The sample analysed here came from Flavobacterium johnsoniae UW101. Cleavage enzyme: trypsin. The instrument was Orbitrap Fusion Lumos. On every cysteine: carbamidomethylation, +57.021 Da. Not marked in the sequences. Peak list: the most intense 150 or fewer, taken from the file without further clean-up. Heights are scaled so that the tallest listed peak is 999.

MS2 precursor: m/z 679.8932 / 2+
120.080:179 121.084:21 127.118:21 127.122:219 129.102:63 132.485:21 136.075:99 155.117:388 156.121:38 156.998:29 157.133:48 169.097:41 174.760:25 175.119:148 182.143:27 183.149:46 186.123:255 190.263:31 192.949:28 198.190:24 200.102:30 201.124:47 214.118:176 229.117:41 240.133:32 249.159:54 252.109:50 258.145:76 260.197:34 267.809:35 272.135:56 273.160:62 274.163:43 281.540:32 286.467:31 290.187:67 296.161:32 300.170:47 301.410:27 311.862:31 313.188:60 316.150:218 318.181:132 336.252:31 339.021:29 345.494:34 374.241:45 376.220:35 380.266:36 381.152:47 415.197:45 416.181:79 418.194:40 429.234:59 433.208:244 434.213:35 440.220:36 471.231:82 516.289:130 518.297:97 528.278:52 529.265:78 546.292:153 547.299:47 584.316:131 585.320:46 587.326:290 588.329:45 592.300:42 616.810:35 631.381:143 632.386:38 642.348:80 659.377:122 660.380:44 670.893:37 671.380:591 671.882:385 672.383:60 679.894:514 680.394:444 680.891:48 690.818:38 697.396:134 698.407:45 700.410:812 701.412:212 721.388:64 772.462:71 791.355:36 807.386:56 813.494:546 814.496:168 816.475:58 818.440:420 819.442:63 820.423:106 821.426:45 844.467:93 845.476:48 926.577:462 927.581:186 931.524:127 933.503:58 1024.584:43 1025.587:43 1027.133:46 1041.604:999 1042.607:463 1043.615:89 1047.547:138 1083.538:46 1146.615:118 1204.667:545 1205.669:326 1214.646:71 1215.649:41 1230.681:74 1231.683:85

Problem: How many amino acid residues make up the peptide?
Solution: 11 residues.

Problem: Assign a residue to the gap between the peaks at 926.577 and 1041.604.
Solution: Taking the difference yields 115.027, in agreement with aspartate (D), residue mass 115.027.

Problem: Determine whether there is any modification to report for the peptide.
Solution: Affirmative: an acetaldehyde adduct on the N-terminus.

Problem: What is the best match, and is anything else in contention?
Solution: {"(+26)-KYDLIIANINR": "high, 90%"}

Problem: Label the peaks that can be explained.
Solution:
127.122 a1
136.075 imm(Y)
155.117 b1
156.121 b1 M+1
175.119 y1
201.124 internal DL-CO
229.117 internal DL
272.135 y2-NH3
290.187 a2
300.170 b2-H2O
318.181 b2
415.197 b3-H2O
416.181 b3-NH3
433.208 b3
434.213 b3 M+1
516.289 y4
518.297 a4
528.278 b4-H2O
529.265 b4-NH3
546.292 b4
547.299 b4 M+1
587.326 y5
588.329 y5 M+1
631.381 a5
632.386 a5 M+1
642.348 b5-NH3
659.377 b5
660.380 b5 M+1
670.893 prec-H2O 2+
671.380 prec-NH3 2+
671.882 prec-NH3 2+ M+1
672.383 prec-NH3 2+ M+2
679.894 prec 2+
680.394 prec 2+ M+1
680.891 prec 2+ M+2
700.410 y6
701.412 y6 M+1
772.462 b6
813.494 y7
814.496 y7 M+1
926.577 y8
927.581 y8 M+1
1024.584 y9-NH3
1025.587 y9-NH3 M+1
1041.604 y9
1042.607 y9 M+1
1043.615 y9 M+2
1204.667 y10
1205.669 y10 M+1